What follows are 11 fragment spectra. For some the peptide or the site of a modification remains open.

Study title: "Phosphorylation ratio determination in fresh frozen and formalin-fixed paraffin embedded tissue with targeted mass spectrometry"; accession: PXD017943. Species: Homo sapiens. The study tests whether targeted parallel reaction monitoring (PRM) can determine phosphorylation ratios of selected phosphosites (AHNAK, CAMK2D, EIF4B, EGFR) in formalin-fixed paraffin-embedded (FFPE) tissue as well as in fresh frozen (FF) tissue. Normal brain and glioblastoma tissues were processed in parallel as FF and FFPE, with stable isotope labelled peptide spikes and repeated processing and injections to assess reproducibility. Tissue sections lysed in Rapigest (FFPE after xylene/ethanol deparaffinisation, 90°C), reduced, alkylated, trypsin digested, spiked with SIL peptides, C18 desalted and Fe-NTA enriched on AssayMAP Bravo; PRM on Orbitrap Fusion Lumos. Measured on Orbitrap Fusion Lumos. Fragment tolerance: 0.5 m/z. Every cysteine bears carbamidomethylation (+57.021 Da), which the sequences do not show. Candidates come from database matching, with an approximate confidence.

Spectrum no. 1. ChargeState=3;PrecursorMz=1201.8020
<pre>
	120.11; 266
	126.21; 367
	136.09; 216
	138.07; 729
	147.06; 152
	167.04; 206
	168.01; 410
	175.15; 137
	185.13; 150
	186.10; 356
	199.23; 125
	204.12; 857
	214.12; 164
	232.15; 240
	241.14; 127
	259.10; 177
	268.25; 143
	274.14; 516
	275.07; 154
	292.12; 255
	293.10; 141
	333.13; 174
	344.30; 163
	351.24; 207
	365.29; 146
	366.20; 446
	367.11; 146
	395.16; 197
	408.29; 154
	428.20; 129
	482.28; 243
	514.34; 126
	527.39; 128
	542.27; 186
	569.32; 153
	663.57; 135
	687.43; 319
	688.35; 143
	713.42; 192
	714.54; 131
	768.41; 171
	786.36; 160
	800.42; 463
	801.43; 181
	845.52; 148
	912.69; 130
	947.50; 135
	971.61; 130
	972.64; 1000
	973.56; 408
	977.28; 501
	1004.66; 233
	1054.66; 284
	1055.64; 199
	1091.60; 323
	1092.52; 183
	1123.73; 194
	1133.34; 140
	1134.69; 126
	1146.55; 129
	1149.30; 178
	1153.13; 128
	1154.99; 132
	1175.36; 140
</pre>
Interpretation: none found

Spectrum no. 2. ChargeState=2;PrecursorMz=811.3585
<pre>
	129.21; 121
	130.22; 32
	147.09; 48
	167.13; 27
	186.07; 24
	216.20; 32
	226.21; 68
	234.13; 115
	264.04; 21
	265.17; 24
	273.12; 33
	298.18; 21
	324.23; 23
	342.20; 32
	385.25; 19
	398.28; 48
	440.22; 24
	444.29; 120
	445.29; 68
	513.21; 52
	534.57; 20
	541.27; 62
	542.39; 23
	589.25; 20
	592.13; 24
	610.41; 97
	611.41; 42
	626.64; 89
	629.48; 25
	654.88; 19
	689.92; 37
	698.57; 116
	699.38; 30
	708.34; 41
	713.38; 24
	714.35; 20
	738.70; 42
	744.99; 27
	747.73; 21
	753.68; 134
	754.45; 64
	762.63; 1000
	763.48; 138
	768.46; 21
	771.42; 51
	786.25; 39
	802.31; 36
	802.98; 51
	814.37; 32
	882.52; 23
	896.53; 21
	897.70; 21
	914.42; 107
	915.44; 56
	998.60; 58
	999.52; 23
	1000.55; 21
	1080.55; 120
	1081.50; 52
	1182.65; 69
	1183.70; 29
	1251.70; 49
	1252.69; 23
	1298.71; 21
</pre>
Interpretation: not identified

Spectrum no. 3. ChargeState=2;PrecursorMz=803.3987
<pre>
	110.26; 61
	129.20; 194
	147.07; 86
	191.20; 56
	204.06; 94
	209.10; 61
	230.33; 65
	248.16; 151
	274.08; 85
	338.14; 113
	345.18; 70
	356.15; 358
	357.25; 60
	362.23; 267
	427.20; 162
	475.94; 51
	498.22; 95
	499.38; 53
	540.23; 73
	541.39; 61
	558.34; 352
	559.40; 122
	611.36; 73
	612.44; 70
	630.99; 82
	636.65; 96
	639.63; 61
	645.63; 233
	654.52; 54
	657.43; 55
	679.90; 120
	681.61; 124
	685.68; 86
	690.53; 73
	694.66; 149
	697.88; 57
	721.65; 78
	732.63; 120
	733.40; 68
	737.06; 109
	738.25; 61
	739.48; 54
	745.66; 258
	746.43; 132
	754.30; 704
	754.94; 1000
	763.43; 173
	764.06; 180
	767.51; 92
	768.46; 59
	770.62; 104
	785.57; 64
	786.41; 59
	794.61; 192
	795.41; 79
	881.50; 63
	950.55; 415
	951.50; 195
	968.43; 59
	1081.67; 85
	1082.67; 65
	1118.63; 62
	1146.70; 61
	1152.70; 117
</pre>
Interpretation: AFHAALRNS[Phospho]PVNTK 99%
Assignments:
* 754.30 = prec-H3PO4++
* 950.55 = b9-H3PO4
* 356.15 = b3
* 558.34 = y5
* 362.23 = y3
* 645.63 = y12-H3PO4++
* 951.50 = b9-H3PO4 isotope
* 129.20 = y1-H2O
* 794.61 = prec-H2O++
* 427.20 = b4
* 248.16 = y2
* 694.66 = y12++
* 681.61 = b13-H3PO4++
* 559.40 = y5 isotope
* 679.90 = b12++
* 1152.70 = y11-H3PO4
* 338.14 = b3-H2O
* 498.22 = b5
* 767.51 = b7
* 147.07 = y1
* 1081.67 = y10-H3PO4
* 630.99 = b12-H3PO4++
* 540.23 = y5-H2O
* 611.36 = b6
* 345.18 = y3-NH3
* 1082.67 = y10-H3PO4 isotope
* 881.50 = b8
* 1146.70 = b11-H3PO4
* 357.25 = b3 isotope
* 768.46 = b7 isotope
* 191.20 = a2
* 475.94 = b9-H3PO4++

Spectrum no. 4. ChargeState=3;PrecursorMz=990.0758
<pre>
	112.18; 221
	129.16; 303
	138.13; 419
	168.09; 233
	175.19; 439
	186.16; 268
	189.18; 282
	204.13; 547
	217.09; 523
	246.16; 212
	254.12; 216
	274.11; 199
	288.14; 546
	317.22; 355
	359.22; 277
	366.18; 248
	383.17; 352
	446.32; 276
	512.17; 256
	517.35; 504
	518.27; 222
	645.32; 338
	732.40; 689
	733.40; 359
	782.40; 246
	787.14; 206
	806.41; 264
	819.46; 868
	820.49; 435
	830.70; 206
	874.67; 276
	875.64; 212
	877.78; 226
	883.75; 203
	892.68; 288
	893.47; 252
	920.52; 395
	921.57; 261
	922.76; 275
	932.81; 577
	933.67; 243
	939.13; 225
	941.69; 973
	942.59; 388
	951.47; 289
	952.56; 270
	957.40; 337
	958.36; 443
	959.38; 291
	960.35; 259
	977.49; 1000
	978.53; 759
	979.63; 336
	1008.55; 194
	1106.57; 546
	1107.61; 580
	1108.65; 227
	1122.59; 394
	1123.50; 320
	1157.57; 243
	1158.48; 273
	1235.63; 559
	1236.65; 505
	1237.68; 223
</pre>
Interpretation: SEAAAPHTDAGGGLS[Phospho]SDEEEGTSSQAEAAR 55% / SEAAAPHTDAGGGLSS[Phospho]DEEEGTSSQAEAAR 40%
Assignments (top candidate):
* 977.49 = y10
* 819.46 = y8
* 978.53 = y10 isotope
* 732.40 = y7
* 1235.63 = y12 or b14
* 1106.57 = y11
* 288.14 = b3
* 217.09 = b2
* 517.35 = y5
* 175.19 = y1
* 820.49 = y8 isotope
* 920.52 = y9
* 1122.59 = b13
* 733.40 = y7 isotope
* 317.22 = y3
* 383.17 = b8++
* 645.32 = y6
* 957.40 = prec-H3PO4+++
* 1123.50 = b13 isotope
* 951.47 = b10
* 189.18 = a2
* 359.22 = b4
* 446.32 = y4
* 921.57 = y9 isotope
* 518.27 = y5 isotope
* 246.16 = y2
* 1008.55 = b11

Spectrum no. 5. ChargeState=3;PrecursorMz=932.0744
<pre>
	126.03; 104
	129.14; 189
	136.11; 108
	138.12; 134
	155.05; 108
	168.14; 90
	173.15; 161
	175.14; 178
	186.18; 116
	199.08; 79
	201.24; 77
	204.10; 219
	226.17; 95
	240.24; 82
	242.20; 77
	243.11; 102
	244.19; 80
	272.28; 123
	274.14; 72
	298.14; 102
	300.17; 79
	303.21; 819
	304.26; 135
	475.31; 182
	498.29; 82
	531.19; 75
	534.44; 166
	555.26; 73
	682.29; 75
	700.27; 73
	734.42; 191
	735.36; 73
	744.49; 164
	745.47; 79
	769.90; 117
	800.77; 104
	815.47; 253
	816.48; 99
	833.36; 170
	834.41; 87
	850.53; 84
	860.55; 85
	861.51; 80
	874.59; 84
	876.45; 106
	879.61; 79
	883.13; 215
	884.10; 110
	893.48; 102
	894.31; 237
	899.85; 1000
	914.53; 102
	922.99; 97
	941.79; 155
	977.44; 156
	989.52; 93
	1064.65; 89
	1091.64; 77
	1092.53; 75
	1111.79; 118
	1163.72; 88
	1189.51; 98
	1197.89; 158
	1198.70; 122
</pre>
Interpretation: no peptide assigned

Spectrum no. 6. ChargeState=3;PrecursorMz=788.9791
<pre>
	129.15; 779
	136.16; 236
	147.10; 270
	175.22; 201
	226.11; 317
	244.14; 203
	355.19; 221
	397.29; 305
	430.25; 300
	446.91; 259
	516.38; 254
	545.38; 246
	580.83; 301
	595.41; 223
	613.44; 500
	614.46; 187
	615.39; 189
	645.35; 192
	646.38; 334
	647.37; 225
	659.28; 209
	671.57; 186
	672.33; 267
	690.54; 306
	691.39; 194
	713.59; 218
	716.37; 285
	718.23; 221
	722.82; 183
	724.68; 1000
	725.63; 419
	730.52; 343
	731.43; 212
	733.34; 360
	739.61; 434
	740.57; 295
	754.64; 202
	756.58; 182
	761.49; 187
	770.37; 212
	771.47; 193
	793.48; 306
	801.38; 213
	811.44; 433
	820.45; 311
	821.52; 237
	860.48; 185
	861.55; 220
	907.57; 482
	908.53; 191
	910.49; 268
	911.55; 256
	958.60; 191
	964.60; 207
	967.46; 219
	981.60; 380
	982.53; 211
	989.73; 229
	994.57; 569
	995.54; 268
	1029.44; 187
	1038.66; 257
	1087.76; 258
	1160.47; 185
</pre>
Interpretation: unassigned

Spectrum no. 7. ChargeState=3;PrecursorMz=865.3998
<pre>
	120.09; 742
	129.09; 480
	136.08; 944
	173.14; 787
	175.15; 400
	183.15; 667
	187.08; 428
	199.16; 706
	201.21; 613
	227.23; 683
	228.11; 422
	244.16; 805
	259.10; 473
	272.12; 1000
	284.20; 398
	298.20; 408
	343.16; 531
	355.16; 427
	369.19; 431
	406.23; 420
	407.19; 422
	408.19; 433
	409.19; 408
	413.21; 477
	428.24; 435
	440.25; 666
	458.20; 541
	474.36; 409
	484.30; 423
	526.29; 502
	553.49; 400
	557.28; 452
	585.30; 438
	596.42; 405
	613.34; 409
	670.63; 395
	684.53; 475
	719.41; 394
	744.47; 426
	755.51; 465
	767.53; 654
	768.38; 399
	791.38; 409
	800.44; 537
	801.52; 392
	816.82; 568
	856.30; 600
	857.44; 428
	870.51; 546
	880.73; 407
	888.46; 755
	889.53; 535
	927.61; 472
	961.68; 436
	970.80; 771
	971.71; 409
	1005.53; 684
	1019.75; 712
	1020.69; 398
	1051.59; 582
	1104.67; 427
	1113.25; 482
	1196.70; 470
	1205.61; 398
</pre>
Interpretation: no reliable match

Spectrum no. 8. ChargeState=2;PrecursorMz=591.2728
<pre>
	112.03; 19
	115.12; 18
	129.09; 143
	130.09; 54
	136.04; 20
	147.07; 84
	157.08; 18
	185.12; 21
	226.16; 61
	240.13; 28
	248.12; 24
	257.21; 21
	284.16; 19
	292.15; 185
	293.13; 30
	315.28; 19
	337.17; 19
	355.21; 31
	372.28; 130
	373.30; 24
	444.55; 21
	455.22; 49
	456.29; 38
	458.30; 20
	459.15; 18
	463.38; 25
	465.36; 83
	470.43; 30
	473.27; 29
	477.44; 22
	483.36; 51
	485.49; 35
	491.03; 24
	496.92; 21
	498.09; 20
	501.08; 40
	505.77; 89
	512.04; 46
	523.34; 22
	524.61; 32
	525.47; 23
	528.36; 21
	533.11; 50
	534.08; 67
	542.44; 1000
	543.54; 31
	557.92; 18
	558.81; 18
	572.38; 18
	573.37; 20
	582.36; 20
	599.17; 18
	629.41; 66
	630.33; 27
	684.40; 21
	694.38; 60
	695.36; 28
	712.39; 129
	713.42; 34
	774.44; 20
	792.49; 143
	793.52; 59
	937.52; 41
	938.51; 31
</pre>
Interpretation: KNEWAQPT[Phospho]K 70%
Assignments:
* 542.44 = prec-H3PO4++
* 792.49 = y6-H2O
* 129.09 = y1-H2O
* 372.28 = b3
* 712.39 = y6-H3PO4
* 147.07 = y1
* 629.41 = b5
* 226.16 = b2-NH3
* 455.22 = y4-H3PO4
* 937.52 = b8-H3PO4
* 713.42 = y6-H3PO4 isotope
* 938.51 = b8-H3PO4 isotope
* 355.21 = b3-NH3
* 630.33 = b5 isotope
* 373.30 = b3 isotope

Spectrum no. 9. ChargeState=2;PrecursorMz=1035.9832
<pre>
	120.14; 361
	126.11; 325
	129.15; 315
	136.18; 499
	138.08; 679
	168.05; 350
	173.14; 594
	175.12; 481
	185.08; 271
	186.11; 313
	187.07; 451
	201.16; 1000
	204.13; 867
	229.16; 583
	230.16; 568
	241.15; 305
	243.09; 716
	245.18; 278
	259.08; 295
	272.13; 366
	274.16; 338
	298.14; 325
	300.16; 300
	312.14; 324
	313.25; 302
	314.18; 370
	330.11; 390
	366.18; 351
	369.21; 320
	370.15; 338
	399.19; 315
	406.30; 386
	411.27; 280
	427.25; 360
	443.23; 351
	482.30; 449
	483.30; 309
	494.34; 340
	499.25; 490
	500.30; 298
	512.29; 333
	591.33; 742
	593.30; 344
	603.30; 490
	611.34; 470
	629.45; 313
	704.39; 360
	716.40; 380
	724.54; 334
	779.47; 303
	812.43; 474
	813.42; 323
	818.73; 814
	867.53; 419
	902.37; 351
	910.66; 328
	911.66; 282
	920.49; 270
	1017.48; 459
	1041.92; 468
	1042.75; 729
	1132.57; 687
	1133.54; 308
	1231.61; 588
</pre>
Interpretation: no reliable match

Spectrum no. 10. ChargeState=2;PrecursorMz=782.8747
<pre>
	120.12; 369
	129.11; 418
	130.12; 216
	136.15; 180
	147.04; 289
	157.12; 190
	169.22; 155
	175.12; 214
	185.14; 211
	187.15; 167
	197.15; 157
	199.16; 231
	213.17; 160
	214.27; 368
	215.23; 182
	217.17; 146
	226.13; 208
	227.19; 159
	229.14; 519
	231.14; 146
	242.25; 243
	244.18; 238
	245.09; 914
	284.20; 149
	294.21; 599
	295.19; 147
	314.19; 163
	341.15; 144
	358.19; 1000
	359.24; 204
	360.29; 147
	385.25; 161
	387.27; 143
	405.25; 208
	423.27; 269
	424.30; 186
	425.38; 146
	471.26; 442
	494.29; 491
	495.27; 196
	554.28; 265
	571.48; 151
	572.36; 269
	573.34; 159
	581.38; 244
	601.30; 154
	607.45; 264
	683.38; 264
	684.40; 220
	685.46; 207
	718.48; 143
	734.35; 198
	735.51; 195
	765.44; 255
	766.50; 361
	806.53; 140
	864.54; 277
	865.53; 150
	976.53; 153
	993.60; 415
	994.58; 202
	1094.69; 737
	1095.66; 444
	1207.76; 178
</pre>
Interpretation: IDETLT[Phospho]IKTRS[Phospho]K 45% / IDETLT[Phospho]IKT[Phospho]RSK 20% / IDETLTIKT[Phospho]RS[Phospho]K 20% / IDET[Phospho]LTIKTRS[Phospho]K 5%
Assignments (top candidate):
* 358.19 = b3
* 229.14 = b2
* 129.11 = y1-H2O
* 993.60 = y7
* 147.04 = y1
* 572.36 = b5
* 554.28 = b5-H2O or y4-NH3
* 359.24 = b3 isotope
* 1207.76 = y9
* 314.19 = y2
* 601.30 = y5-H3PO4
* 976.53 = b8-H2O or y7-NH3
* 571.48 = y4

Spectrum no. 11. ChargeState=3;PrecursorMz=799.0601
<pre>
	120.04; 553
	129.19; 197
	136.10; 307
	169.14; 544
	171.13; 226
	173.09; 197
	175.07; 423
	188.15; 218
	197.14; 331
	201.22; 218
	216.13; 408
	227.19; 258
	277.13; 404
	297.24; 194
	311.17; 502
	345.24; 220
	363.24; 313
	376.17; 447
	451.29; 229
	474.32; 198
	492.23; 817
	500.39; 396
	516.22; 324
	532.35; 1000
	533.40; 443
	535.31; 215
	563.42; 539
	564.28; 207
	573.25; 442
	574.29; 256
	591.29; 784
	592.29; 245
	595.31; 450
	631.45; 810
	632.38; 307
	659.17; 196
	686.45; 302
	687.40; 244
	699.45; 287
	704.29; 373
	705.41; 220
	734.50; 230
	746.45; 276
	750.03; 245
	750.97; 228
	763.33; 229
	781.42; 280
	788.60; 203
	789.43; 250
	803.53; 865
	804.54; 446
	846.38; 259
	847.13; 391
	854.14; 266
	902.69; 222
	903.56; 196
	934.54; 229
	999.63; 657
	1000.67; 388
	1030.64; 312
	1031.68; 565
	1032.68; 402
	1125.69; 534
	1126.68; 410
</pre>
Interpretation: NTFEVIPVNSAGS[Phospho]PVGDVPFIR 90% / NTFEVIPVNS[Phospho]AGSPVGDVPFIR 5%
Assignments (top candidate):
* 532.35 = y4
* 803.53 = y7
* 492.23 = b4
* 631.45 = y5
* 591.29 = b5
* 999.63 = y9
* 120.04 = Imm-F
* 804.54 = y7 isotope
* 533.40 = y4 isotope
* 573.25 = b5-H2O
* 175.07 = y1
* 216.13 = b2
* 500.39 = y9++
* 1000.67 = y9 isotope
* 704.29 = b6
* 363.24 = b3
* 632.38 = y5 isotope
* 746.45 = y6
* 854.14 = y17-H3PO4++
* 846.38 = y16++
* 592.29 = b5 isotope
* 705.41 = b6 isotope
* 345.24 = b3-H2O
* 188.15 = a2
* 474.32 = b4-H2O